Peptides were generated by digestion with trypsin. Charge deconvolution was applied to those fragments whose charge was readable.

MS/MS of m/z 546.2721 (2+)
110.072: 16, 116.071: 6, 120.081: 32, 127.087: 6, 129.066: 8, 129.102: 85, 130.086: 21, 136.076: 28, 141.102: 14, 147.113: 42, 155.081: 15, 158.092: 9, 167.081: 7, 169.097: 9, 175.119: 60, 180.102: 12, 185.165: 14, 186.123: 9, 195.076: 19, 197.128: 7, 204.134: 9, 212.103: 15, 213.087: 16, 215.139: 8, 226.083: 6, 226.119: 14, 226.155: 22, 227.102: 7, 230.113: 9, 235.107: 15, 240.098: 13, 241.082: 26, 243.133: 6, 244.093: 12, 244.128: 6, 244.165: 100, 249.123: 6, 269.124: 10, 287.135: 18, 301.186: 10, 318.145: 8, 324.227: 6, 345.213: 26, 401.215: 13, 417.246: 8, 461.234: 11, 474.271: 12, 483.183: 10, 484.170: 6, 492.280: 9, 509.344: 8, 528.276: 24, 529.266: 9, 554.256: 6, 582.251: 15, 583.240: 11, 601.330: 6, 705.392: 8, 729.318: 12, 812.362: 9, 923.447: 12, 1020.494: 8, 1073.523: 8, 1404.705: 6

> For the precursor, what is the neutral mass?
The expression (m/z − 1.00728) × 2 evaluates to 1090.530 Da.

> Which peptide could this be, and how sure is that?
#1 QEENVFTPK, 0.99

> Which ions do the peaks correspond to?
120.081 F immonium
129.102 y1-H2O
130.086 y1-NH3
147.113 y1
226.155 y2-H2O
230.113 a2
240.098 b2-H2O
241.082 b2-NH3
244.165 y2
345.213 y3
474.271 y4-H2O
483.183 b4-H2O
484.170 b4-NH3
492.280 y4
582.251 b5-H2O
583.240 b5-NH3
705.392 y6
729.318 b6-H2O

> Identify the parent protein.
Anoctamin (LOC118262208, A0A9R0CU26, Spodoptera frugiperda), residues 19 to 27 (shared; other genes: 1).